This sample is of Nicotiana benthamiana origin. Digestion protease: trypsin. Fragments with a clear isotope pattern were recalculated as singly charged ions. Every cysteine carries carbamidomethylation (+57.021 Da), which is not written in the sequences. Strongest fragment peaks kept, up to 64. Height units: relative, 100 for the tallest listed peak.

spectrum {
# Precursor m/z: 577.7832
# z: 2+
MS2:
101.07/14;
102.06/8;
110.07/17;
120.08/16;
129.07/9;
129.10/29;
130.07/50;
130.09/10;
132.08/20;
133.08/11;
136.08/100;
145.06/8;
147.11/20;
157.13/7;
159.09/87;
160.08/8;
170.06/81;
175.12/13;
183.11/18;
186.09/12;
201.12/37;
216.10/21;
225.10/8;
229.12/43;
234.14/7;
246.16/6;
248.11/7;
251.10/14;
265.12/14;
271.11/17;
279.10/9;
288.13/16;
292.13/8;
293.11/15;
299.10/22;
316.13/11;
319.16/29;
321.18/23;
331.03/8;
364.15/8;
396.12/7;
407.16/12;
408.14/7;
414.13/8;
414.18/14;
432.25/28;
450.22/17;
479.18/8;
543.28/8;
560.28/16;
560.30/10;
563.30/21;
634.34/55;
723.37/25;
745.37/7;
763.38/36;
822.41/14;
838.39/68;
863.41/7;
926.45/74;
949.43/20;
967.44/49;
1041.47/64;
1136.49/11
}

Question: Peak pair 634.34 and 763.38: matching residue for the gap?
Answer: A residue mass of 129.04, that of glutamate (E), matches the observed gap of 129.04.

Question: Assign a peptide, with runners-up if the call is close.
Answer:
#1 IDYEALESSK - 99%

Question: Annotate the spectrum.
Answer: [(102.06, "imm. E"), (129.10, "y1-H2O"), (130.09, "y1-NH3"), (136.08, "imm. Y"), (147.11, "y1"), (201.12, "a2"), (229.12, "b2"), (234.14, "y2"), (321.18, "y3"), (364.15, "int YEA"), (408.14, "int DYE"), (450.22, "y4"), (479.18, "int DYEA"), (563.30, "y5"), (634.34, "y6"), (745.37, "y7-H2O"), (763.38, "y7"), (926.45, "y8"), (1041.47, "y9")]